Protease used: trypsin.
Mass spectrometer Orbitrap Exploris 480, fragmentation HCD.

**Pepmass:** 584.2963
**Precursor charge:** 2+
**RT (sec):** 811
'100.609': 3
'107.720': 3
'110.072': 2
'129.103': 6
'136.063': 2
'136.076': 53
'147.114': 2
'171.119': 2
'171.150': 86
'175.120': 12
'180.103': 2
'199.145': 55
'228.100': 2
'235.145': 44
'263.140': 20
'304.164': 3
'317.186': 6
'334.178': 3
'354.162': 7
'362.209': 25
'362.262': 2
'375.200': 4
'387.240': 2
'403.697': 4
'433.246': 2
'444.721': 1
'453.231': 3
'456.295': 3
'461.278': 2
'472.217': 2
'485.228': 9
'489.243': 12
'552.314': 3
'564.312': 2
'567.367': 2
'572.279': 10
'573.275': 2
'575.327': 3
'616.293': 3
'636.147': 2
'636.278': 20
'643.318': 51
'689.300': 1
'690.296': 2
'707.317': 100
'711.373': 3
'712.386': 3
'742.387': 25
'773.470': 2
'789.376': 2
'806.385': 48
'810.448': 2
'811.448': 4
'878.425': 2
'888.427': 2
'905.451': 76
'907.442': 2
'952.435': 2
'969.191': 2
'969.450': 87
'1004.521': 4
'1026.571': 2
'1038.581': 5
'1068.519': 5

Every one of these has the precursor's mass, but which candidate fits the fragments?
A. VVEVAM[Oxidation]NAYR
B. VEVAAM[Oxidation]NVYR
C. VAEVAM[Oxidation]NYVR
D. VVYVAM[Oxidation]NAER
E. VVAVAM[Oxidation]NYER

D.

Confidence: 0.99
Interpreted peaks: y1 175.120 | y2 304.164 | y3 375.200 | y4 489.243 | y5 636.278 | y6 707.317 | y6^2 354.162 | y7 806.385 | y7^2 403.697 | y8 969.450 | y8^2 485.228 | y9 1068.519 | b2 199.145 | b3 362.209 | b4 461.278 | y4-NH3 472.217 | y5-CH4SO 572.279 | y6-CH4SO 643.318 | y6-H2O 689.300 | y6-NH3 690.296 | y7-CH4SO 742.387 | y8-CH4SO 905.451 | y8-CH4SO^2 453.231 | y9-CH4SO 1004.521 | a2 171.150 | internal-VY-CO 235.145 | internal-VY 263.140 | internal-YVA 334.178 | internal-VYVA 433.246 | immonium Y 136.076